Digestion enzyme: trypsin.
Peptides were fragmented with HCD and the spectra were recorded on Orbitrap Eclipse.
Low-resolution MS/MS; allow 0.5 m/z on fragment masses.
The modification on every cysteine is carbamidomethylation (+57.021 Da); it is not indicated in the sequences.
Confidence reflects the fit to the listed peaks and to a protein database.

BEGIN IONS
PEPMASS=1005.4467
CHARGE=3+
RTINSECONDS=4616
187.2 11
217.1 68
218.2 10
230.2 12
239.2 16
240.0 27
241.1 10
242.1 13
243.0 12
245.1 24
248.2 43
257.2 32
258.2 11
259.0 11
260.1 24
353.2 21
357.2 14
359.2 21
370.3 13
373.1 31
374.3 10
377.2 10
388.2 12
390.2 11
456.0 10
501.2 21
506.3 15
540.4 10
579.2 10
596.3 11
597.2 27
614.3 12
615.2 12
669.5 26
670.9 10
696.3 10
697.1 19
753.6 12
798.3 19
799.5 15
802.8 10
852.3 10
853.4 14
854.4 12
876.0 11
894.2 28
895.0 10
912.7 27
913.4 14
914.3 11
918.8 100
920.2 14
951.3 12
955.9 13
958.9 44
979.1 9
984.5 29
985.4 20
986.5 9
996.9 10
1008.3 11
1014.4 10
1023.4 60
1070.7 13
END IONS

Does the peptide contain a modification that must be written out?
Negative.

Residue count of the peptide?
24 residues in total.

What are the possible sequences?
LMQQLQDLEECREELDADEYEETK, firm, 99%

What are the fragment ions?
217.1 → a2
248.2 → y2
373.1 → b3
984.5 → y8
894.2 → y14++
245.1 → b2
501.2 → b4
359.2 → y3-H2O
985.4 → y8 iso1
798.3 → y6
506.3 → y4
913.4 → y7
614.3 → b5
230.2 → y2-H2O
377.2 → y3

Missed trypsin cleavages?
Yes, 1; the enzyme did not cut after R12.

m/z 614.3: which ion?
Peak m/z 614.3 -> b5: the first 5 residues (LMQQL), charge 1+.

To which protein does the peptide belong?
Protein LZIC (Lzic, Q8K3C3), residues 23 to 46.